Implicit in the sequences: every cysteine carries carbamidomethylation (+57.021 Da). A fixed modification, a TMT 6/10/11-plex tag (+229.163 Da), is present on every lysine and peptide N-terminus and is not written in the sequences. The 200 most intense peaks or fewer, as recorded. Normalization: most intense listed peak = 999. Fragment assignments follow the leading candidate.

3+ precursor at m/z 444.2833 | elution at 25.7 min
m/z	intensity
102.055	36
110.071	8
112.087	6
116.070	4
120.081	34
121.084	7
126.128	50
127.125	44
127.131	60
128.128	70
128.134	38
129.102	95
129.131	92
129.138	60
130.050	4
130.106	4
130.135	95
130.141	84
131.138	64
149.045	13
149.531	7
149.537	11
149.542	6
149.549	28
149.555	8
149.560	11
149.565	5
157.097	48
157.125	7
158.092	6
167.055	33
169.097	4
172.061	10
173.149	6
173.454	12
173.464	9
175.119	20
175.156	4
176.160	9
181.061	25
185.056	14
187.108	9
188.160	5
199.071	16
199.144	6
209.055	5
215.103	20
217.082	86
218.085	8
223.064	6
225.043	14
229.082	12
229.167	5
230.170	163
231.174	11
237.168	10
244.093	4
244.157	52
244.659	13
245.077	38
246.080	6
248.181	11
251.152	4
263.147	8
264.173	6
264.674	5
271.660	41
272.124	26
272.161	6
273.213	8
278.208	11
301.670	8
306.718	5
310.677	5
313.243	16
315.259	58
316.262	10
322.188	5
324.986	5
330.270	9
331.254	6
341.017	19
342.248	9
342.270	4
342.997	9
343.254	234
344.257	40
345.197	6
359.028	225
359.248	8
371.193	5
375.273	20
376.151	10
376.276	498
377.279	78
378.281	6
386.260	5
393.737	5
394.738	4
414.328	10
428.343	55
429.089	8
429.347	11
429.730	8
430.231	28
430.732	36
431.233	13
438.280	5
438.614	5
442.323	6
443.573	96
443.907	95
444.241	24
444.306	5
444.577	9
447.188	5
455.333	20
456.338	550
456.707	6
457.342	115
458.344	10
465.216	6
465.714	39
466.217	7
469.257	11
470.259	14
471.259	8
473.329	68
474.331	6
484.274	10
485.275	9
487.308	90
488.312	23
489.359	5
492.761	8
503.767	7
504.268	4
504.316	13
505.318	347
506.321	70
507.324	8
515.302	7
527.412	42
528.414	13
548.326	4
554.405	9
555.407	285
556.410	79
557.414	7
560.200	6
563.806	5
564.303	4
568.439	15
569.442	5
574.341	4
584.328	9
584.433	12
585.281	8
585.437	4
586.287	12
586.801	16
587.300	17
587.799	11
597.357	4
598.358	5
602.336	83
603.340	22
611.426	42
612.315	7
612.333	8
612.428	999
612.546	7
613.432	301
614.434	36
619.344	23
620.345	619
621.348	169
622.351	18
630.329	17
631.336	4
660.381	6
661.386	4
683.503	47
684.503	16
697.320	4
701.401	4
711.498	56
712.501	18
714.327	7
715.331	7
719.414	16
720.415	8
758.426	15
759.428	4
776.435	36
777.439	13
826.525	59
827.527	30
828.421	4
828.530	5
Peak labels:
| m/z | ion |
|---|---|
| 612.428 | b4 |
| 620.345 | y3 |
| 456.338 | b2 |
| 376.276 | y1 |
| 505.318 | y2 |
| 613.432 | b4 13C |
| 555.407 | b3 |
| 343.254 | b1 |
| 621.348 | y3 13C |
| 230.170 | intact tag |
| 457.342 | b2 13C |
| 130.135 | reporter |
| 129.102 | VG-CO internal |
| 129.131 | reporter |
| 487.308 | y2-H2O |
| 217.082 | DE-CO internal |
| 130.141 | reporter |
| 602.336 | y3-H2O |
| 556.410 | b3 13C |
| 377.279 | y1 13C |
| 128.128 | reporter |
| 506.321 | y2 13C |
| 131.138 | reporter |
| 127.131 | reporter |
| 129.138 | reporter |
| 826.525 | b6 |
| 315.259 | a1 |
| 711.498 | b5 |
| 428.343 | a2 |
| 244.157 | y2-H2O(2+) |
| 126.128 | reporter |
| 157.097 | VG internal |
| 683.503 | a5 |
| 127.125 | reporter |
| 527.412 | a3 |
| 344.257 | b1 13C |
| 128.134 | reporter |
| 245.077 | DE internal |
| 102.055 | immonium E |
| 614.434 | b4 13C2 |
| 776.435 | y5 |
| 827.527 | b6 13C |
| 272.124 | GVD internal |
| 488.312 | y2-H2O 13C |
| 603.340 | y3-H2O 13C |
| 215.103 | VD internal |
| 712.501 | b5 13C |
| 622.351 | y3 13C2 |
| 719.414 | y4 |
| 684.503 | a5 13C |
| 758.426 | y5-H2O |
| 777.439 | y5 13C |
| 244.659 | y2-H2O(2+) 13C |
| 528.414 | a3 13C |
| 584.433 | a4 |
| 231.174 | intact tag 13C |
| 429.347 | a2 13C |
| 458.344 | b2 13C2 |
| 316.262 | a1 13C |
| 187.108 | VD-CO internal |
| 301.670 | y3-H2O(2+) |
| 359.248 | y1-NH3 |
| 507.324 | y2 13C2 |
| 720.415 | y4 13C |
| 218.085 | DE-CO internal 13C |
| 557.414 | b3 13C2 |
| 378.281 | y1 13C2 |
| 246.080 | DE internal 13C |
| 828.530 | b6 13C2 |
| 438.614 | precursor-H2O(3+) 13C |
| 310.677 | y3(2+) |
| 371.193 | VGVD internal |
| 438.280 | precursor-H2O(3+) |
| 701.401 | y4-H2O |
| 759.428 | y5-H2O 13C |
| 585.437 | a4 13C |
Interpretation: LLVGVDEK
Confidence: 0.99
Modifications: only the fixed ones
Calculated mass: 1329.8273 Da
Error: +0.5 ppm
Matched intensity: 79%
Bonds covered: 7 of 7
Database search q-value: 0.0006
Protein's organism: Homo sapiens
Order not fixed by the main ion series: none

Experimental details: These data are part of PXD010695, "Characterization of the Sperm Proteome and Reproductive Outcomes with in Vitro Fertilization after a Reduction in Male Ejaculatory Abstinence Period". This sample is of Homo sapiens origin. Conditions of this sample: material: sperm from semen; clinical group: normal. Proteins were proteolysed with trypsin. Peptides were fragmented with HCD and the spectra were recorded on Orbitrap Fusion.